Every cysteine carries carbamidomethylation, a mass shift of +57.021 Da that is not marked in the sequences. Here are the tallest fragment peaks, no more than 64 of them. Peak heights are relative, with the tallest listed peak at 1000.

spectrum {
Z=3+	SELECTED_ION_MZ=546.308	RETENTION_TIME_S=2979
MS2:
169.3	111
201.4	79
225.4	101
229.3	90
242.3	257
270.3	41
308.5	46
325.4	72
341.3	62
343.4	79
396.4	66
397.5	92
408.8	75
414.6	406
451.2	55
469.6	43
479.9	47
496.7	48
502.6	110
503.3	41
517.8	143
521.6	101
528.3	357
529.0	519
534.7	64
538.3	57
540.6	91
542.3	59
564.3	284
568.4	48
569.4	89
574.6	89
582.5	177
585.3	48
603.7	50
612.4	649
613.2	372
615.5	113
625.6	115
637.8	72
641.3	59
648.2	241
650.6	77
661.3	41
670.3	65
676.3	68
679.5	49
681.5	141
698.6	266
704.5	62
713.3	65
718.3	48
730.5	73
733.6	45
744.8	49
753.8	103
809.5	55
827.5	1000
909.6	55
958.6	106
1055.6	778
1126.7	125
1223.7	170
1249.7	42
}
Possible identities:
1. LQTAPAPMPDLKNIK | confident
PTMs: none
Formula: C73H125N19O21S
Theoretical neutral mass: 1635.9018 Da
Bond coverage: 10 of 14
Taxon: Pogona vitticeps
Explained peaks: 502.6 is y4, 615.5 is y5 +L, 308.5 is y5++, 730.5 is y6 +D, 827.5 is y7 +P, 414.6 is y7++, 958.6 is y8 +M, 479.9 is y8++, 1055.6 is y9 +P, 528.3 is y9++, 1126.7 is y10 +A, 1223.7 is y11 +P, 612.4 is y11++, 408.8 is y11+++, 648.2 is y12++ +A, 698.6 is y13++ +T, 343.4 is b3 +LQT, 582.5 is b6 +APA, 679.5 is b7 +P, 568.4 is b11++, 809.5 is y7-H2O, 753.8 is y14-H2O++, 325.4 is b3-H2O, 396.4 is b4-H2O, 242.3 is b2 or y2-H2O, 564.3 is y10++ or b6-H2O, 540.6 is prec-H2O+++

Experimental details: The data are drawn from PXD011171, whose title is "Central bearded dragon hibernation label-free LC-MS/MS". Organism of origin: Pogona vitticeps. Proteolytic enzyme: trypsin. The data come from Orbitrap Fusion Lumos. Fragments were measured at unit resolution, so match them within 0.5 m/z.